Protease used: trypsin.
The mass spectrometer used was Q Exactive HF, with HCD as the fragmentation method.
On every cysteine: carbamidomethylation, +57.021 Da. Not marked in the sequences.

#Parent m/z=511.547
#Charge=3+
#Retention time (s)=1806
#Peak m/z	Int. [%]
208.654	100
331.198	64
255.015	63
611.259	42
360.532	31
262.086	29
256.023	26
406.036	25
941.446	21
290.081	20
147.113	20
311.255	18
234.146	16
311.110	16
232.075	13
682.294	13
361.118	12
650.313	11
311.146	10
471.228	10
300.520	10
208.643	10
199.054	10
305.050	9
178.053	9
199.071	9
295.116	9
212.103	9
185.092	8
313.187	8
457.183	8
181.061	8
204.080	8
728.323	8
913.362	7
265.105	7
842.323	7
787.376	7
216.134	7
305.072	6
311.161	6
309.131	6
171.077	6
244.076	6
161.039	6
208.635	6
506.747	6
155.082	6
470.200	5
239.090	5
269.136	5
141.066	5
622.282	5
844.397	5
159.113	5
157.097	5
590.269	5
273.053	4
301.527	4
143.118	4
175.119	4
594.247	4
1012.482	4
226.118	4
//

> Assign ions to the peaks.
{"147.11": "y1", "234.15": "y2", "331.20": "y3", "650.31": "y6", "787.38": "y7", "844.40": "y8", "941.45": "y9", "471.23": "y9++", "1012.48": "y10", "506.75": "y10++", "622.28": "y12++", "290.08": "b2", "361.12": "b3", "216.13": "y2-H2O", "313.19": "y3-H2O", "157.10": "y3-H2O++", "262.09": "a2", "226.12": "internal-APG", "457.18": "internal-HFGD", "611.26": "internal-PGHFGD"}

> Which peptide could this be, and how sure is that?
CEACAPGHFGDPSK
Estimated confidence: confident